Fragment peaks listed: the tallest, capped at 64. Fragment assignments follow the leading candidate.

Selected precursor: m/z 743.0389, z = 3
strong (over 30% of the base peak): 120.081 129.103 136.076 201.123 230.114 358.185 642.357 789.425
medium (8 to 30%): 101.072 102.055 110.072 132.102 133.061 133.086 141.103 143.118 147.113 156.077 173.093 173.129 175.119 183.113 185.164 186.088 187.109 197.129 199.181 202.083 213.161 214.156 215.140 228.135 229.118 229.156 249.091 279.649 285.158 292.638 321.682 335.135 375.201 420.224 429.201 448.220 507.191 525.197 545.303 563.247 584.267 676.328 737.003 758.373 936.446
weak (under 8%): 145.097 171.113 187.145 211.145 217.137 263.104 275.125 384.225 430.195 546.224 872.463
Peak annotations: y1 +R 175.119 | y3 +AE 375.201 | y5 +GI 545.303 | y6 +P 642.357 | y6^2+ 321.682 | y7 +F 789.425 | b2 +DL 229.118 | b5 +YGN 563.247 | b6 +I 676.328 | y8-CH4SO 872.463 | b5-NH3 546.224 | b7-NH3 758.373 | a2 201.123 | int. GI-CO 143.118 | int. GI 171.113 | int. IV-CO 185.164 | int. SGG 202.083 | int. IV 213.161 | int. NI 228.135 | int. TM(+15.99) 249.091 | int. GNI 285.158 | int. YGN 335.135 | int. GNIV 384.225 | int. LYGN 448.220 | immonium E 102.055 | immonium F 120.081 | immonium Y 136.076
Interpretation: DLYGNIVLSGGTTM(+15.99)FPGIAER
Estimated probability: 0.90
Monoisotopic mass: 2226.0991 Da
Matched intensity: 55%
Cleavages seen: 8 of 20
Precursor neutral mass: 2226.095 Da
Residues whose order the peaks leave open: D1-L2, Y3-N5, V7-M14, G17-I18, A19-E20

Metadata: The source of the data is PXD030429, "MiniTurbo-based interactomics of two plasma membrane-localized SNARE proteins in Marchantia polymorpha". The sample was sourced from Marchantia polymorpha. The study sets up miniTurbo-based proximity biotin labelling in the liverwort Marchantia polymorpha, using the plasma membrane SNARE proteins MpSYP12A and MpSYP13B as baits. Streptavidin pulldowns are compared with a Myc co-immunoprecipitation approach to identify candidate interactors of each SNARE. Digestion of the proteins employed trypsin. The instrument was Q Exactive, and the fragmentation method was HCD.